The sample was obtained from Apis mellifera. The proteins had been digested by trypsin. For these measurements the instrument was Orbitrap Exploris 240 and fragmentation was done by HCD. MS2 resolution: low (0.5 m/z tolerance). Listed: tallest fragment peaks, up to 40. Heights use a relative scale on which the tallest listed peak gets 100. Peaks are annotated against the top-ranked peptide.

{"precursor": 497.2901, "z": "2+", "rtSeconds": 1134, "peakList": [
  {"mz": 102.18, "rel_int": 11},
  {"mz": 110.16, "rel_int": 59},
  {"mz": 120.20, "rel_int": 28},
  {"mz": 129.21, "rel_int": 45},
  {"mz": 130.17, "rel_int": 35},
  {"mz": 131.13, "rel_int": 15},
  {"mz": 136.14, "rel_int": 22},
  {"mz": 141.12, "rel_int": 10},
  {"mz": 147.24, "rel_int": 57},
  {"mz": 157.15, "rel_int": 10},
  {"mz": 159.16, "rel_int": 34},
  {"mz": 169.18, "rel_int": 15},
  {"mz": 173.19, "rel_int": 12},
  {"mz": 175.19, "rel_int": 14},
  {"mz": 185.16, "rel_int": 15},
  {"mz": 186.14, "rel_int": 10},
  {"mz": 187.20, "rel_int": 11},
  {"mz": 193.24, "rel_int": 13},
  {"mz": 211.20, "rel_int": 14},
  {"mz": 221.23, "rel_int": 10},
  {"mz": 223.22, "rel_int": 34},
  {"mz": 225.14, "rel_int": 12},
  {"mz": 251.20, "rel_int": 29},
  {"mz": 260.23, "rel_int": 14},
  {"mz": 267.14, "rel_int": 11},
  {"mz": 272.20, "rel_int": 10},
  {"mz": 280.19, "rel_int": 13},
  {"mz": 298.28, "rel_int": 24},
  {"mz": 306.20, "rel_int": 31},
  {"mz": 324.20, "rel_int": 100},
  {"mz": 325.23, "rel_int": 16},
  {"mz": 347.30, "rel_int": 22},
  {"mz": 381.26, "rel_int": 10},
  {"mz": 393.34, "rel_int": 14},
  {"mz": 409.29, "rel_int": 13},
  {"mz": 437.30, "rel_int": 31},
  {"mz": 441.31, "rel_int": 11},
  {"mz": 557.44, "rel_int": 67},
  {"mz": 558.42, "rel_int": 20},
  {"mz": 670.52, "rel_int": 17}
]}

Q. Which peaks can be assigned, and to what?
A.
* 110.16 = imm. H
* 129.21 = y1-H2O+
* 147.24 = y1+
* 159.16 = a2+
* 169.18 = b2-H2O+
* 187.20 = b2+
* 260.23 = y2+
* 306.20 = b3-H2O+
* 324.20 = b3+
* 347.30 = y3+
* 409.29 = a4+
* 437.30 = b4+
* 557.44 = y5+
* 558.42 = y5+ M+1
* 670.52 = y6+

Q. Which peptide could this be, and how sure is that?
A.
1) GEHIPLSIK, 99%

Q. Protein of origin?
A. 10 kDa heat shock protein, mitochondrial (552531, A0A7M7RB30), residues 59 to 67.

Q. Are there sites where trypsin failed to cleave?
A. There are none.

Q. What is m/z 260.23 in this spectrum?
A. m/z 260.23 = y2+; the last 2 residues (IK), charge 1+.

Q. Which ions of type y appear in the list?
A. y1, y2, y3, y5 and y6.